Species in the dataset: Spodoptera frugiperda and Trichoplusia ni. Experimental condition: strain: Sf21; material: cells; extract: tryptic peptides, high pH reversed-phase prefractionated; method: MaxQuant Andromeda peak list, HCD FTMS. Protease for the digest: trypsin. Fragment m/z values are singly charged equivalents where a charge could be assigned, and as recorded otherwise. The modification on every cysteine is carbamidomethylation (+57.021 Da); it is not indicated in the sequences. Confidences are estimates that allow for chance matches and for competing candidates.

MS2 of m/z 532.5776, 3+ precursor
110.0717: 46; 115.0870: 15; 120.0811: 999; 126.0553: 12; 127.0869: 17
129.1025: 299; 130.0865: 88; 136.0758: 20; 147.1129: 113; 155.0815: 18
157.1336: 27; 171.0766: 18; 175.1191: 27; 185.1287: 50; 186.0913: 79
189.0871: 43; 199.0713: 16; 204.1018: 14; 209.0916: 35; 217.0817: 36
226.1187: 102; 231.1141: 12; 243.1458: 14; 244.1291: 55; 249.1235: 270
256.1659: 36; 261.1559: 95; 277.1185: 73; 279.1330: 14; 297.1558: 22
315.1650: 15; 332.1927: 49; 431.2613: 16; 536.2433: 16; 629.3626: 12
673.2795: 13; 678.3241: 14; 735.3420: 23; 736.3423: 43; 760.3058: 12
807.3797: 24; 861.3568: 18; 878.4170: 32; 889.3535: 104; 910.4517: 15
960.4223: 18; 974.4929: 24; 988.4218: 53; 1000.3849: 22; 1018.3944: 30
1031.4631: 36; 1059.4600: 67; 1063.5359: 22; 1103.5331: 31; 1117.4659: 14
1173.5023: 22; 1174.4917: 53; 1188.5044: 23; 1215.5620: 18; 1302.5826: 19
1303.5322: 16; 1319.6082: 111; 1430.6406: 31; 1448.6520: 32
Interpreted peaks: y1 147.1129, y2 261.1559, y3 332.1927, y4 431.2613, y8 974.4929, y9 1103.5331, y11 1319.6082, y12 1448.6520, b2 277.1185, y1-H2O 129.1025, y1-NH3 130.0865, y2-H2O 243.1458, y2-NH3 244.1291, y3-NH3 315.1650, y11-NH3 1302.5826, y12-H2O 1430.6406, a2 249.1235, internal ES-CO 189.0871, internal ES-H2O 199.0713, internal ES 217.0817, F immonium 120.0811
Best match: FESEEEREEVANK
Certainty: high
Runners-up: none close
Mods: none; Molecular formula: C66H102N18O28; Calculated monoisotopic mass: 1594.7111 Da; Mass error: -0.1 ppm; Matched intensity: 65%; Precursor neutral mass: 1594.711 Da; Order taken from the database: S3-E4, E6-E9